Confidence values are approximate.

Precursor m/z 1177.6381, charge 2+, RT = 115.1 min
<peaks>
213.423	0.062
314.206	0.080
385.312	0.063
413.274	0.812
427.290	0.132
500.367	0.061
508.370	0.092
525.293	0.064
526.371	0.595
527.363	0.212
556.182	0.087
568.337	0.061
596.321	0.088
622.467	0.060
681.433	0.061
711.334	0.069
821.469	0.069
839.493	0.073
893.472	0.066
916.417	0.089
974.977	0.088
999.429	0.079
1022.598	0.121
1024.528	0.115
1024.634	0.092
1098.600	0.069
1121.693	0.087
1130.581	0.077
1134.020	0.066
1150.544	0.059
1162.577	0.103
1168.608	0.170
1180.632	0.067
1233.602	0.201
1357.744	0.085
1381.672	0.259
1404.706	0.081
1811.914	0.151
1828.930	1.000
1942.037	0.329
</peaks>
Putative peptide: SLLVIPNTLAVN[+0.9840]AAQDSTDLVAK, long shot / SLLVIPNTLAVNAAQ[+0.9840]DSTDLVAK, long shot
Measured neutral mass: 2353.262 Da
Labelled peaks under the best match: b3 314.206 | b4 413.274 | b8-NH3 821.469 | b11 1121.693 | y12 1233.602 | y18-NH3 1811.914 | y18 1828.930 | y19 1942.037

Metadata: In terms of species, the sample is from Homo sapiens. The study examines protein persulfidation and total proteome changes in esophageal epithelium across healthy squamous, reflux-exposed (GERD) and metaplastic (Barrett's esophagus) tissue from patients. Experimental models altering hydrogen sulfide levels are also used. Sample details: material: esophageal biopsy. The proteins had been digested by trypsin. Mass spectrometer used: timsTOF Pro 2.